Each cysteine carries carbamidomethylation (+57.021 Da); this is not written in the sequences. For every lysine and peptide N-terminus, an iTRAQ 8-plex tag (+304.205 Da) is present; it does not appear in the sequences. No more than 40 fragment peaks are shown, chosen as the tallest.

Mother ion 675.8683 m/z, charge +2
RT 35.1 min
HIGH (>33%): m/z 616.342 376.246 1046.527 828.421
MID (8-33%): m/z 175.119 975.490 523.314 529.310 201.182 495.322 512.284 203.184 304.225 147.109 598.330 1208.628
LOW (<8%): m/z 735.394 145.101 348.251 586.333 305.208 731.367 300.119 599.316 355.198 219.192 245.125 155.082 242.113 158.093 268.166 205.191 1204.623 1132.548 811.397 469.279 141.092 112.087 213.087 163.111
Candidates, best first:
1. AFPDSPGLSR (prob. 99%)
Calculated mass: 1349.7246 Da | Mass error: -1.9 ppm | Share of listed intensity explained: 70% | Cleavages seen: 6 of 9 | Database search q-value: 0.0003 | Protein: Sepiapterin reductase (SPR, A0A452FWA7) | Protein positions: 147-156 | Residues whose order the peaks leave open: P6-S9
Peak labels:
imm(R-NH3)	112.087
internal-PG	155.082
y1-NH3	158.093
y1	175.119
internal-PD	213.087
internal-SPG	242.113
y2-NH3	245.125
internal-PGL	268.166
internal-PDS	300.119
a1	348.251
internal-SPGL	355.198
b1	376.246
a2	495.322
y5-NH3	512.284
b2	523.314
y5	529.310
y6-H2O	598.330
y6-NH3	599.316
y6	616.342
y7	731.367
b4	735.394
y8-NH3	811.397
y8	828.421
y9	975.490

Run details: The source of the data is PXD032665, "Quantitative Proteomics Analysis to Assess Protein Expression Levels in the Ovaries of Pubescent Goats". The sample material stems from Capra hircus. The sample: strain: Anhui white goat; material: ovary; itraq mix: prepubertal and pubertal ovaries. The digestion used trypsin. The data come from Q Exactive HF.